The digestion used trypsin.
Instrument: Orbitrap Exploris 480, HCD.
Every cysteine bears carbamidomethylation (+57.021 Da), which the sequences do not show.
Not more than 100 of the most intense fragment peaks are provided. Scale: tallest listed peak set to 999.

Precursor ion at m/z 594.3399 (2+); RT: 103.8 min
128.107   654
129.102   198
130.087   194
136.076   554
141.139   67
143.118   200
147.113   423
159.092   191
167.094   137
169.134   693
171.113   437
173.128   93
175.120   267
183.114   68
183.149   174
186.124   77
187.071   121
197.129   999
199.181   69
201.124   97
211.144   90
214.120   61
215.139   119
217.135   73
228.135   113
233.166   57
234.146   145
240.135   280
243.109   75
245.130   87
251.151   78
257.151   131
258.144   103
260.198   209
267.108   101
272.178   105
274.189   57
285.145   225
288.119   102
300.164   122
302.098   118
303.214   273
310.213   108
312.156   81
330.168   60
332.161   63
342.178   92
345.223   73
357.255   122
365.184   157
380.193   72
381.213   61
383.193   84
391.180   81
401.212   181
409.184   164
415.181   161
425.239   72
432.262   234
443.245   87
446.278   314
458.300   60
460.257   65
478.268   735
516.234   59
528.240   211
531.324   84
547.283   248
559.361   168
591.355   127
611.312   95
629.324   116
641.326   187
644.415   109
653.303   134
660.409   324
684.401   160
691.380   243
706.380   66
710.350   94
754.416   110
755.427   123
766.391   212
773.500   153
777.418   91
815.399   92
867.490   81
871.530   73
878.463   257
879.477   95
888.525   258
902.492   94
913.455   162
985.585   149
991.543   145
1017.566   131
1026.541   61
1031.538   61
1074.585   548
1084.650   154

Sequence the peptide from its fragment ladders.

The 2+ precursor at m/z 594.3399 corresponds to a neutral mass of 1186.665 Da.

Stepping through the y ions from the C-terminus, beginning from water plus a proton (19.018):
y1 147.113: +128.095 = K
y2 260.198: +113.085 = L/I
y3 446.278: +186.080 = W
y4 559.361: +113.083 = L/I
y5 660.409: +101.048 = T
y6 773.500: +113.091 = L/I
y7 888.525: +115.025 = D
y8 1017.566: +129.041 = E
y9 1074.585: +57.019 = G
Intact peptide (MH+) less the final y ion: 113.09 = L/I

b series | from N-terminus | start H+ (1.007):
b2 171.113: +170.106 = a gap, perhaps A + V, or G + L/I
b4 415.181: +244.068 = a gap, perhaps D + E

Match = LGEDITLWIK, mass (calc.) = 1186.660 Da. Caveat: nothing in these steps tells L from I.

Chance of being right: 99%
Peak identities:
* 147.113 = y1
* 260.198 = y2
* 446.278 = y3
* 559.361 = y4
* 660.409 = y5
* 773.500 = y6
* 888.525 = y7
* 1017.566 = y8
* 1074.585 = y9
* 171.113 = b2
* 415.181 = b4
* 129.102 = y1-H2O
* 130.087 = y1-NH3
* 143.118 = a2
* 302.098 = int(GED)
* 312.156 = int(DIT-H2O)
* 330.168 = int(DIT)
* 159.092 = imm W